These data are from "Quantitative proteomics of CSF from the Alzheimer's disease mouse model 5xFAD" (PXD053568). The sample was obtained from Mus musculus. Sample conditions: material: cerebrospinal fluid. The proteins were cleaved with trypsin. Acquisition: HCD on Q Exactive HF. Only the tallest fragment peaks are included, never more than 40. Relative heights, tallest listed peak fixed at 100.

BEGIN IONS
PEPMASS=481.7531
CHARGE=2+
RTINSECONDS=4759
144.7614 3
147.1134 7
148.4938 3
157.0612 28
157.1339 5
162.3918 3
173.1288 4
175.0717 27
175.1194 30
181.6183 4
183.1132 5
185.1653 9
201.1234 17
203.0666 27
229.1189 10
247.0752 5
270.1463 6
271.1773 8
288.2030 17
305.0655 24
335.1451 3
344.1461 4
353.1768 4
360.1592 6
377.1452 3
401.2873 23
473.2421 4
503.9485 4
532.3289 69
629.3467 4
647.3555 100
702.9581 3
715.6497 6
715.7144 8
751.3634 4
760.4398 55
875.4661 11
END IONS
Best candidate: SDLDMLLR (confidence 0.99)
Mods: none | Matched intensity: 75% | Protein match: Phospholipid transfer protein (Pltp, P55065) | Location: 297-304 | Taxon: Mus musculus | Precursor neutral mass: 961.492 Da
Peak identities: 175.1194: y1, 288.2030: y2, 401.2873: y3, 532.3289: y4, 647.3555: y5, 760.4398: y6, 875.4661: y7, 203.0666: b2, 271.1773: y2-NH3, 629.3467: y5-H2O, 175.0717: a2, 473.2421: p-NH3(2+), 201.1234: int. DL-CO, 229.1189: int. DL, 247.0752: int. DM, 344.1461: int. DLD, 360.1592: int. LDM